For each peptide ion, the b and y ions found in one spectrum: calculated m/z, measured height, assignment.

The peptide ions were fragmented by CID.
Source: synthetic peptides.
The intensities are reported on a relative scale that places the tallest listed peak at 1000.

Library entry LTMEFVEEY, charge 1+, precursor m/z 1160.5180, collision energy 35
346.180 : 2 b(3)
440.166 : 25 y(3)
475.222 : 19 b(4)
539.235 : 55 y(4)
622.291 : 93 b(5)
686.303 : 96 y(5)
721.359 : 342 b(6)
815.346 : 53 y(6)
850.401 : 260 b(7)
946.386 : 62 y(7)
979.444 : 1000 b(8)
1047.434 : 4 y(8)

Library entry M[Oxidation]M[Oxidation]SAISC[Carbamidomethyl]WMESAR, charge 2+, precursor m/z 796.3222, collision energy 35
246.156 : 24 y(2)
295.078 : 124 b(2)
333.188 : 102 y(3)
382.110 : 65 b(3)
390.179 : 40 y(6)++
453.147 : 145 b(4)
462.231 : 174 y(4)
470.194 : 24 y(7)++
566.231 : 279 b(5)
570.252 : 102 y(9)++
593.271 : 169 y(5)
649.287 : 118 y(11)++
653.263 : 55 b(6)
722.805 : 107 y(12)++
779.350 : 1000 y(6)
813.294 : 41 b(7)
939.381 : 206 y(7)
999.373 : 168 b(8)
1026.413 : 828 y(8)
1130.414 : 107 b(9)
1139.497 : 339 y(9)
1210.534 : 111 y(10)
1259.456 : 68 b(10)
1297.566 : 191 y(11)
1346.488 : 41 b(11)
1417.526 : 95 b(12)
1444.602 : 5 y(12)

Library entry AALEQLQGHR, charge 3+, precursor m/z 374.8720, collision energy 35
143.081 : 76 b(2)
156.593 : 1 y(2)++
175.119 : 11 y(1)
185.103 : 3 y(3)++
249.133 : 5 y(4)++
256.166 : 15 b(3)
305.675 : 9 y(5)++
312.178 : 3 y(2)
369.199 : 14 y(3)
385.208 : 5 b(4)
434.225 : 142 y(7)++
490.767 : 1000 y(8)++
497.258 : 11 y(4)
513.267 : 8 b(5)
526.286 : 104 y(9)++
610.342 : 2 y(5)
626.351 : 3 b(6)
738.401 : 2 y(6)
754.409 : 1 b(7)
811.431 : 1 b(8)
867.443 : 1 y(7)